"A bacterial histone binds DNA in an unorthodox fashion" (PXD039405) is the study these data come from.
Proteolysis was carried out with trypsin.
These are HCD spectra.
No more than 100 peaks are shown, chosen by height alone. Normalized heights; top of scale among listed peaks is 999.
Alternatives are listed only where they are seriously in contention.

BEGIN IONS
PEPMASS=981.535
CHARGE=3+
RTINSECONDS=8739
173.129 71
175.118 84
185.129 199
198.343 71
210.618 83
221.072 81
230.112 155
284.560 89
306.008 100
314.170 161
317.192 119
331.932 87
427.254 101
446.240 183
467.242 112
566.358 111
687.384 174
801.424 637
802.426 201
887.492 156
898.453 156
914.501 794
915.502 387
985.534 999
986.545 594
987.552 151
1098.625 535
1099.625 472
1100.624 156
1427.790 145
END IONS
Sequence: IAEITSVIDDIAFQTNLLALNAAVEAAR (confidence 90%)
PTMs: none
Elemental formula: C130H216N34O43
Explained intensity: 83%
From protein: Mcp protein (mcp, Q6MPC5)
Residues: 319-346
Precursor neutral mass: 2941.583 Da
Order taken from the database: I1-A2, T5-L17, A22-V24
Identified fragments: y10 at 985.534 | y9 at 914.501 | y8 at 801.424 | y10 isotope at 986.545 | y11 at 1098.625 | y11 isotope at 1099.625 | y9 isotope at 915.502 | y8 isotope at 802.426 | b2 at 185.129 | y4 at 446.240 | y7 at 687.384 | b3 at 314.170 | y11 2nd isotope at 1100.624 | int(QT) at 230.112 | y10 2nd isotope at 987.552 | y3 at 317.192 | b4 at 427.254 | y1 at 175.118